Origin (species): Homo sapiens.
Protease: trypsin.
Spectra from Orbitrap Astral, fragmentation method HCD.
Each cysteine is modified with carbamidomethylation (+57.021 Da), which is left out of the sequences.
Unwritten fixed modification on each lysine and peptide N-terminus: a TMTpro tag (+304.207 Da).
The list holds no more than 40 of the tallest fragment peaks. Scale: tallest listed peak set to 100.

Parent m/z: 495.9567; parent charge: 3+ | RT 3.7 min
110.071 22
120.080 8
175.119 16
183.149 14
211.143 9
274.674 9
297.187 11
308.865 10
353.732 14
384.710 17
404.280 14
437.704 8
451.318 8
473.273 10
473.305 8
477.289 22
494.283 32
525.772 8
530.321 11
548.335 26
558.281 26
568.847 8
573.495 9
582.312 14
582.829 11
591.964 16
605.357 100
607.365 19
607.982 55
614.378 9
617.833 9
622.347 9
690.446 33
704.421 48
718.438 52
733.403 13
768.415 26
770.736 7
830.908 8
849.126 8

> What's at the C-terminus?
It is arginine (R).

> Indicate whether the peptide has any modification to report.
Yes, this peptide has oxidation on M8.

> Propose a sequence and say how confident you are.
VSGGLPLM[Oxidation]HVR
Posterior probability: 0.99

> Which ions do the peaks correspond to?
{"110.071": "H immonium", "175.119": "y1", "183.149": "int. LP-CO", "211.143": "int. LP", "384.710": "y6(2+)", "404.280": "b1", "473.305": "b2-H2O", "494.283": "y4-CH4SO", "530.321": "b3-H2O", "548.335": "b3", "558.281": "y4", "605.357": "b4", "607.365": "y5-CH4SO", "690.446": "a5", "704.421": "y6-CH4SO", "718.438": "b5", "768.415": "y6"}

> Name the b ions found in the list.
b1, b3, b4 and b5.

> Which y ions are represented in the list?
y1, y4 and y6.

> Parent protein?
Intermembrane lipid transfer protein VPS13C (VPS13C, Q709C8), residues 806 to 816.